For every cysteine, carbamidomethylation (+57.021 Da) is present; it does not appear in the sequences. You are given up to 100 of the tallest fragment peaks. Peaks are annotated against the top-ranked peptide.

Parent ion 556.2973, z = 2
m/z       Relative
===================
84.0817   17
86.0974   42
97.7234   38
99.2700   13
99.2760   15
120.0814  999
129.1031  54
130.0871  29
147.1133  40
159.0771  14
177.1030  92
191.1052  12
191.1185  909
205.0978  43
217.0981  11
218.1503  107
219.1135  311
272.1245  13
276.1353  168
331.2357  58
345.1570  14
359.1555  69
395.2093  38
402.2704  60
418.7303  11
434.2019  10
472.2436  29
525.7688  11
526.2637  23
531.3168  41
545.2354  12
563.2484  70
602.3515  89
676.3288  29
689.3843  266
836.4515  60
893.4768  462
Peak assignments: y1 = 147.1133; y2 = 218.1503; y3 = 331.2357; y4 = 402.2704; y5 = 531.3168; y6 = 602.3515; y7 = 689.3843; y8 = 836.4515; y8++ = 418.7303; y9 = 893.4768; b2 = 219.1135; b3 = 276.1353; y1-H2O = 129.1031; y1-NH3 = 130.0871; a2 = 191.1185; internal SA = 159.0771; internal FG-CO = 177.1030; internal FG = 205.0978; internal AEA = 272.1245; internal SAEA = 359.1555; imm. K-NH3 = 84.0817; imm. L/I = 86.0974; imm. F = 120.0814
Candidate: AFGFSAEAIAK, probability 0.99
Error: +8.2 ppm; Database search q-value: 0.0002; Precursor neutral mass: 1110.580 Da; Residues the ladder does not order: A1-F2

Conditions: The sample was sourced from Nematostella vectensis. Recorded for this sample: material: whole polyps (3 females pooled); strain: North Carolina population; treatment: control (20 °C, normal conditions). The protein sample was treated with trypsin for digestion. Mass spectrometer: Q Exactive. Fragmentation method: HCD.